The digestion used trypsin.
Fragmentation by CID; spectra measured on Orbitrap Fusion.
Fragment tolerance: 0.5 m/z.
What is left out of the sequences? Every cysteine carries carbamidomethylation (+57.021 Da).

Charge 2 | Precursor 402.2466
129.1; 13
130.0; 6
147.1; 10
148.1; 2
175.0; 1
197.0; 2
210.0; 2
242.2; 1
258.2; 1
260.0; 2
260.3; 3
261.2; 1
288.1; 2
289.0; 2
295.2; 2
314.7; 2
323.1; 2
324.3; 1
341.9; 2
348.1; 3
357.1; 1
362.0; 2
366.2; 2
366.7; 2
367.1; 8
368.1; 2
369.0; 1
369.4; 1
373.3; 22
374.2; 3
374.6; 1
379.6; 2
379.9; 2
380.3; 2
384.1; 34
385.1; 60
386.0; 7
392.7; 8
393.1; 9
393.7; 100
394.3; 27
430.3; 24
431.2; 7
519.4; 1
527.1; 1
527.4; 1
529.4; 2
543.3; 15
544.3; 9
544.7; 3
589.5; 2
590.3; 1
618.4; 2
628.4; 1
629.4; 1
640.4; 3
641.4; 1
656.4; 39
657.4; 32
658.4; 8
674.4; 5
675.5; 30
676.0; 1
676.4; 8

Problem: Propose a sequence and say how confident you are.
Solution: KMLGLNK
Probability: 99%
Competing matches: -

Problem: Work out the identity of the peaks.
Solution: 129.1 (y1-H2O+) | 147.1 (y1+) | 373.3 (b3+) | 374.2 (y3+) | 393.1 (parent-H2O++) | 430.3 (b4+) | 543.3 (b5+) | 544.3 (y5+) | 640.4 (b6-NH3+) | 641.4 (b6-NH3+ isotope) | 675.5 (y6+)

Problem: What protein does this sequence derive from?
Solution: Uncharacterized protein (Q9FMQ6), residues 182 to 188 (shared; other genes: 2).

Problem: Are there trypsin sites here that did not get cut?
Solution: The sequence shows 1: after K1.

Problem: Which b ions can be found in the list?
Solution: b3, b4 and b5.